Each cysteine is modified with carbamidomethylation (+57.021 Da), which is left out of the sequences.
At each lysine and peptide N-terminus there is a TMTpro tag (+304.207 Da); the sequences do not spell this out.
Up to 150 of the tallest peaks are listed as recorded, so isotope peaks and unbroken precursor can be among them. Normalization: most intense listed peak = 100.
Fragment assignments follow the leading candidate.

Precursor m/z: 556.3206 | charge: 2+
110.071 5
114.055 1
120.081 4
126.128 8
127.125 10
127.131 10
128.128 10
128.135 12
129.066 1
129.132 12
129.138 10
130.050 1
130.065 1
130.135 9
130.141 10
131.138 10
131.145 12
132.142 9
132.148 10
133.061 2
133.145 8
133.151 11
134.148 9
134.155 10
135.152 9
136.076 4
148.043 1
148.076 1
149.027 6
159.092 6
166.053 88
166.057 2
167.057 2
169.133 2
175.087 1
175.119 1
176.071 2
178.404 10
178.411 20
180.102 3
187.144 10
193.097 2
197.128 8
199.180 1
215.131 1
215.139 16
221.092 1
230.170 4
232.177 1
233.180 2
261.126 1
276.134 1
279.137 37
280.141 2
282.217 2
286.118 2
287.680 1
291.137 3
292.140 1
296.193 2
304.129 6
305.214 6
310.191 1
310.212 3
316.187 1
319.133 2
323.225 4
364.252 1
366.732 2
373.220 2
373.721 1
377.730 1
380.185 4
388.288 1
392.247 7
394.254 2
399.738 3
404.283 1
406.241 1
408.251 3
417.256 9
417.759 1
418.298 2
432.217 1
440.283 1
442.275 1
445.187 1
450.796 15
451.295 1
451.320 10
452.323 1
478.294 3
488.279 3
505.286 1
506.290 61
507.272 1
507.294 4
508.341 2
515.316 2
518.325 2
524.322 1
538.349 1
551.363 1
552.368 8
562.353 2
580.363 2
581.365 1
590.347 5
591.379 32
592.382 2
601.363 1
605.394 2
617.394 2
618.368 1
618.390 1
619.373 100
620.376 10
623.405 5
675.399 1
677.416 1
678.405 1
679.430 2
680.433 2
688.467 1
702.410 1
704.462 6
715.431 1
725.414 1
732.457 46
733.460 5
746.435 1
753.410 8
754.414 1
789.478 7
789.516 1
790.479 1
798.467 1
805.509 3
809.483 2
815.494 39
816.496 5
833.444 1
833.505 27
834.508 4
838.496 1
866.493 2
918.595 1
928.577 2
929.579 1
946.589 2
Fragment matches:
- reporter, 126.13
- reporter, 127.13
- reporter, 127.13
- reporter, 128.13
- reporter, 128.14
- reporter, 129.13
- reporter, 129.14
- reporter, 130.14
- reporter, 130.14
- reporter, 131.14
- reporter, 131.15
- reporter, 132.14
- reporter, 132.15
- reporter, 133.15
- reporter, 133.15
- reporter, 134.15
- reporter, 134.16
- reporter, 135.15
- y(1)-H2O, 148.04
- y(1), 166.05
- y(1) isotope, 167.06
- y(2)-CH4SO, 215.14
- y(2)-H2O, 261.13
- y(2), 279.14
- y(2) isotope, 280.14
- intact tag, 305.21
- y(3)-CH4SO, 316.19
- a(1), 364.25
- y(3), 380.19
- b(1), 392.25
- a(2), 478.29
- b(2)-H2O, 488.28
- b(2), 506.29
- b(2) isotope, 507.29
- precursor-CH4SO++, 524.32
- a(3), 591.38
- a(3) isotope, 592.38
- b(3)-H2O, 601.36
- b(3), 619.37
- b(3) isotope, 620.38
- a(4), 704.46
- b(4)-NH3, 715.43
- b(4), 732.46
- b(4) isotope, 733.46
- a(5), 805.51
- b(5)-H2O, 815.49
- b(5)-H2O isotope, 816.50
- b(5), 833.51
- b(5) isotope, 834.51
- a(6), 918.60
- b(6)-H2O, 928.58
- b(6)-H2O isotope, 929.58
- b(6), 946.59
Top hit: SNILTLM[Oxidation], 0.99
PTMs: oxidation on M7; Intensity explained: 73%; Bond coverage: 6 of 6; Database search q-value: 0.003; From protein: Transportin-1 (TNPO1, Q92973); Protein positions: 674-680; Protein's organism: Homo sapiens; Order not shown by the fragments: none

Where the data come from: Sample origin: Homo sapiens. Experimental condition: strain: HCT116; material: cell lysate; extract: soluble fraction after 48-58 °C heat gradient; multiplexed treatments: water control, O-acetyl-ADP-ribose, ADP-ribose, nicotinamide, NAD, AMP (1 mM each). Digestion: trypsin. MS/MS on Orbitrap Fusion Lumos, fragmentation by HCD.